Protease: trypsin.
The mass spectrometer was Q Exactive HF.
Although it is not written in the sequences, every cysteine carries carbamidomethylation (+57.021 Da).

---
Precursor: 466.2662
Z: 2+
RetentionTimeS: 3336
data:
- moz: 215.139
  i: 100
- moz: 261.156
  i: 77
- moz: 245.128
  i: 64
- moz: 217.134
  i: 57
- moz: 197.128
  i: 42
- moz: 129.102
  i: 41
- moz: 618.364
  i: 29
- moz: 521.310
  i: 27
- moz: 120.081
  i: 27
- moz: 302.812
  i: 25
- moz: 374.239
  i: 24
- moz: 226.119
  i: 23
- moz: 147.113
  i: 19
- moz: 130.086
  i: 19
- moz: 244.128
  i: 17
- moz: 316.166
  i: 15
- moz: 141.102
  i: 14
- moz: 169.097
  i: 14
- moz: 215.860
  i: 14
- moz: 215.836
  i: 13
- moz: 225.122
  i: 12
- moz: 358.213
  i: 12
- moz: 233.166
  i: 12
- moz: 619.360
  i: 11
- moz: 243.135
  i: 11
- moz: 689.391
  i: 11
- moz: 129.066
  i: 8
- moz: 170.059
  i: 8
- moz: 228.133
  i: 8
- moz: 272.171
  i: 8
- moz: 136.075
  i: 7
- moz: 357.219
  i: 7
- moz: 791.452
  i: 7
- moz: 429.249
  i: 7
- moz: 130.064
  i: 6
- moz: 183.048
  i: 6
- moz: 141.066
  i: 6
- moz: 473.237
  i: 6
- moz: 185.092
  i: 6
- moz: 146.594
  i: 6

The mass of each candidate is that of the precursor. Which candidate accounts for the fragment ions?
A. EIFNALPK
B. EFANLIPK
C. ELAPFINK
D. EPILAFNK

Answer: C
A count of matched b and y ions gives 3 for A, 1 for B, 6 for C and 2 for D.

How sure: 0.99
Identified fragments: 120.081 (immonium F), 129.102 (y1-H2O+), 130.086 (y1-NH3+), 141.102 (int AP-CO), 147.113 (y1+), 169.097 (int AP), 215.139 (a2+), 217.134 (int PF-CO), 225.122 (b2-H2O+), 228.133 (int IN), 243.135 (b2+), 244.128 (y2-NH3+), 245.128 (int PF), 261.156 (y2+), 316.166 (int APF), 358.213 (int PFI), 374.239 (y3+), 429.249 (int LAPF), 521.310 (y4+), 618.364 (y5+)